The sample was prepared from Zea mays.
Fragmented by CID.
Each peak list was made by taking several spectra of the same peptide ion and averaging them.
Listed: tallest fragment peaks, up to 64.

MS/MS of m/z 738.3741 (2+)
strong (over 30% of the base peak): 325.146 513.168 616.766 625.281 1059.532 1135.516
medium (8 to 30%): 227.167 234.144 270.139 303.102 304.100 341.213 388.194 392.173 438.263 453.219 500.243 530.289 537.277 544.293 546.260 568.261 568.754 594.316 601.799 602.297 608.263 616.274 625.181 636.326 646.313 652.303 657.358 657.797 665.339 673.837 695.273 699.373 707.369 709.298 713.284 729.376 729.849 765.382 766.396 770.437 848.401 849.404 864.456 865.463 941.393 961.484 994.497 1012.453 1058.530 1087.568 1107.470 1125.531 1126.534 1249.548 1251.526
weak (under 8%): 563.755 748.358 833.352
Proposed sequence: LINPSDEASMIASK
Certainty: 90%
Modified residues: none; Formula: C62H106N16O23S; Calculated mass: 1474.7337 Da; Share of listed intensity explained: 35%; Cleavages seen: 6 of 13; Residues the ladder does not order: S5-E7, S9-A12, S13-K14
Identified fragments:
- 227.167: b2
- 234.144: y2
- 341.213: b3
- 438.263: b4
- 568.261: y11++
- 568.754: y11++ 13C
- 616.274: y12-H2O++
- 616.766: y12-NH3++
- 625.281: y12++
- 636.326: y6
- 707.369: y7
- 729.376: precursor-H2O++
- 729.849: precursor-NH3++
- 1135.516: y11
- 1249.548: y12